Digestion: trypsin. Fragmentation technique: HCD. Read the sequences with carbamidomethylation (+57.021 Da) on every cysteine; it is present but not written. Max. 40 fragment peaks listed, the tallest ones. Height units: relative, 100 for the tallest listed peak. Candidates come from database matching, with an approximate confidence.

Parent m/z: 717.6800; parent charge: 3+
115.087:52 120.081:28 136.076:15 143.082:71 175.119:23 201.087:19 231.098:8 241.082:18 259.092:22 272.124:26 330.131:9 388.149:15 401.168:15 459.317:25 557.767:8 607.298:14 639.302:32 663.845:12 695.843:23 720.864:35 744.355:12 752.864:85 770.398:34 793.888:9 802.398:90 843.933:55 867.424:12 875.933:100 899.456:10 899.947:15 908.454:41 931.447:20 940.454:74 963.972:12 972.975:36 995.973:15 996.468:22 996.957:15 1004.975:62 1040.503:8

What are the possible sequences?
AAEEFVNIYYETM[Oxidation]DKRR
Est. probability: 0.99

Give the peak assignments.
- 875.933: y13++
- 802.398: y12++
- 752.864: y11++
- 940.454: y14++
- 143.082: b2+
- 1004.975: y15++
- 843.933: y13-CH4SO++
- 115.087: a2+
- 908.454: y14-CH4SO++
- 972.975: y15-CH4SO++
- 720.864: y11-CH4SO++
- 770.398: y12-CH4SO++
- 639.302: y9++
- 120.081: imm(F)
- 272.124: b3+
- 459.317: y3+
- 695.843: y10++
- 175.119: y1+
- 259.092: internal-EE
- 996.468: y15-NH3++
- 931.447: y14-H2O++
- 201.087: internal-AE
- 241.082: internal-EE-H2O
- 995.973: y15-H2O++
- 401.168: b4+
- 136.076: imm(Y)
- 607.298: y9-CH4SO++
- 744.355: y11-NH3++
- 663.845: y10-CH4SO++
- 867.424: y13-NH3++
- 793.888: y12-NH3++
- 330.131: internal-AEE
- 1040.503: y16++
- 231.098: internal-ET
- 557.767: y8++

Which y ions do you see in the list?
y1, y3, y8, y9, y10, y11, y12, y13, y14, y15 and y16.

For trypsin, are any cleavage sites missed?
2 missed, following K15 and R16.

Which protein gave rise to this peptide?
NTF2-related export protein 2 (NXT2, Q9NPJ8), residues 17 to 33.

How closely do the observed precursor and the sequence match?
theoretical_mz=717.6774; error=+3.7 ppm.